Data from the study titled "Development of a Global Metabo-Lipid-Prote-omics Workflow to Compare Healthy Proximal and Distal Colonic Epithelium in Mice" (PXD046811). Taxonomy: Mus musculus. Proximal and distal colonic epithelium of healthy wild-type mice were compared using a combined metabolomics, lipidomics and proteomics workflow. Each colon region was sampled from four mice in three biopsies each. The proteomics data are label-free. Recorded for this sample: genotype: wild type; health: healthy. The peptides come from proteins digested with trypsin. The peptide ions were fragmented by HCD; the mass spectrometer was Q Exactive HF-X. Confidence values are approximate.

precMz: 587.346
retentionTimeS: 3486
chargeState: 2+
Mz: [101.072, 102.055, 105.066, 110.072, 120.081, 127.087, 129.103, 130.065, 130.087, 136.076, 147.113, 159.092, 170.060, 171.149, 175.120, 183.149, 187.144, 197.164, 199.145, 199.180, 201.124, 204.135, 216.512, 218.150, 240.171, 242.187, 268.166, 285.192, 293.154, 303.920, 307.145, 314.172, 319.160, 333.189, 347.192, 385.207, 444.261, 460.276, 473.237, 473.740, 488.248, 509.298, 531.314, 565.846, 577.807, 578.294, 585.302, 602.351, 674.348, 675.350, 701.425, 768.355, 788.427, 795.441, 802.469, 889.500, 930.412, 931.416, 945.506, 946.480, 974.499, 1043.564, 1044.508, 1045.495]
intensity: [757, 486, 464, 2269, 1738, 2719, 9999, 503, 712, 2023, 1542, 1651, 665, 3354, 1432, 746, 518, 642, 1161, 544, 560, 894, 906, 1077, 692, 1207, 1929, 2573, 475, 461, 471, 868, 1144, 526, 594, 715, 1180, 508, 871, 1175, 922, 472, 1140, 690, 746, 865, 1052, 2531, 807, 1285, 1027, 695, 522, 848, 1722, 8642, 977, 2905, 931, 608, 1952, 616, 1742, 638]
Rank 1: (+43.01)-LKSTVAALEAK
Est. probability: 50%
Could also be: LK(+43.01)STVAALEAK 35%
Localization is not certain.
Source protein: Myosin-11 (Myh11, O08638); Observed mass: 1172.677 Da
Peak annotations (first sequence):
102.06: immonium E
129.10: a1
130.09: y1-NH3
147.11: y1
201.12: y2-NH3
218.15: y2
268.17: b2-NH3
285.19: b2
314.17: internal-ALE
347.19: y3
385.21: internal-AALE
460.28: y4
509.30: y10++
531.31: y5
602.35: y6
701.43: y7
802.47: y8
889.50: y9